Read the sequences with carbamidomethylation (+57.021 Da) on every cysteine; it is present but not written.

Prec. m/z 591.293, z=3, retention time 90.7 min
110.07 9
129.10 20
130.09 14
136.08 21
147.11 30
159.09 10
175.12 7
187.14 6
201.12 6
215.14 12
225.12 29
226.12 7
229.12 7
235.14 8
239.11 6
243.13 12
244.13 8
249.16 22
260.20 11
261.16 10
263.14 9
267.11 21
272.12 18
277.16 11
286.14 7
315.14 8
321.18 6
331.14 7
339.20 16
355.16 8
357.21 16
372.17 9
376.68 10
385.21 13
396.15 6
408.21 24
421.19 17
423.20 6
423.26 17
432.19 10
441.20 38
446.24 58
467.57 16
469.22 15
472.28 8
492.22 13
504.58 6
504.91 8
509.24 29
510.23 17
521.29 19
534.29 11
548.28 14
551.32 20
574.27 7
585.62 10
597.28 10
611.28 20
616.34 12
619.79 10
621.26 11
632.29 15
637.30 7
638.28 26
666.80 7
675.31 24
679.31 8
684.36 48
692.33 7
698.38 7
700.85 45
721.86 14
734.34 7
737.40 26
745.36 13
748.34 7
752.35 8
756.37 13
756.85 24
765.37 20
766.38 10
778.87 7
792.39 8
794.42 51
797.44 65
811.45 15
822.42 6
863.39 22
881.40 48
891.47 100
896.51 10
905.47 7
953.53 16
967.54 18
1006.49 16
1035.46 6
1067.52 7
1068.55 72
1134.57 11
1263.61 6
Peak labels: 891.47 y7, 446.24 y7^2, 794.42 y6, 881.40 b7, 700.85 y11^2, 441.20 b7^2, 147.11 y1, 509.24 b4, 225.12 b2-H2O, 737.40 y5, 638.28 b5, 675.31 b11^2, 863.39 b7-H2O, 249.16 int. YL-CO, 267.11 int. EH, 136.08 imm. Y, 611.28 b10^2, 551.32 y4, 129.10 y1-H2O, 765.37 y12^2, 423.26 y3, 510.23 int. HEKD, 1006.49 y8, 467.57 y11^3, 632.29 int. PGWQY, 469.22 int. PGWQ, 548.28 y13^3, 130.09 y1-NH3, 745.36 int. PGWQYL, 756.37 y12-H2O^2, 215.14 a2, 243.13 b2, 534.29 y4-NH3, 260.20 y2, 277.16 int. YL, 159.09 imm. W, 432.19 b7-H2O^2, 585.62 precursor-NH3^3, 110.07 imm. H, 372.17 int. GWQ, 315.14 int. WQ, 244.13 int. KD, 692.33 y11-NH3^2, 666.80 b11-NH3^2, 396.15 int. EHE, 239.11 int. EH-CO, 1035.46 b9
Rank 1: [Acetyl]-SLEHEKDPGWQYLK
Est. probability: 99%
PTMs: acetylation on the N-terminus; Formula: C81H118N20O25; Calculated monoisotopic mass: 1770.8577 Da; Backbone bonds with an ion: 13 of 13; Protein: Myosin-1 (myo-1, P02567); Protein's organism: Caenorhabditis elegans; Observed mass: 1770.857 Da; Residues the ladder does not order: none

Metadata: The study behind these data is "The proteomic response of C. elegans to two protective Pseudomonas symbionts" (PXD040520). Species sampled: Caenorhabditis elegans. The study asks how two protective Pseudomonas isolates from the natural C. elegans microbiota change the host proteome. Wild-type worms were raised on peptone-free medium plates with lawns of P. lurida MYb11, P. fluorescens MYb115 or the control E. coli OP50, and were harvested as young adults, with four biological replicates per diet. Sample details: material: whole body; genotype: wild type; treatment: Escherichia coli OP50 (control); time: 12 h post L4 (young adult); medium: peptone-free medium plates. enzyme=trypsin. Measured on Orbitrap Fusion Lumos (HCD).